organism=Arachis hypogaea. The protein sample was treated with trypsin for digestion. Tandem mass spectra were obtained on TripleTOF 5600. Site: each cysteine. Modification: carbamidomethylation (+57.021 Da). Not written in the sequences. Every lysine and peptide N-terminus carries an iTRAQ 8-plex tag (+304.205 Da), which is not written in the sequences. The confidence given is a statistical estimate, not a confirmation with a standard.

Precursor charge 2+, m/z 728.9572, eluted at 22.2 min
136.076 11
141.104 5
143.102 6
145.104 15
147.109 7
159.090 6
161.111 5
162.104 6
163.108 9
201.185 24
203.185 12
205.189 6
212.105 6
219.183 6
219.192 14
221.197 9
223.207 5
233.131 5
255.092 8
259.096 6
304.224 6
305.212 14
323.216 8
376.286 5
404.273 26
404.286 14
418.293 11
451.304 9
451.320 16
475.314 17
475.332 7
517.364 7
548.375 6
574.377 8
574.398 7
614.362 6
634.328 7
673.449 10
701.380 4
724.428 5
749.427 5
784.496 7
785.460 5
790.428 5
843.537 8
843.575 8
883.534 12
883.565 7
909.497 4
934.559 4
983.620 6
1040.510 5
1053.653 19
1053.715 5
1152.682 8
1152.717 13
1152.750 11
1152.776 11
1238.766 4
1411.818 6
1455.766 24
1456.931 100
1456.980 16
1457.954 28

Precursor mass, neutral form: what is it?
1455.900 Da = 2 × (m/z − 1.00728).

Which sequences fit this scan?
1. VAVVGIYK, almost certain, 98%

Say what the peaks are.
imm Y 136.076; tag ion 305.212; a1 376.286; b1 404.286; y1 451.320; b2 475.314; b3 574.377; b4 673.449; y4 784.496; b6 843.575; y5 883.565; y7 1053.653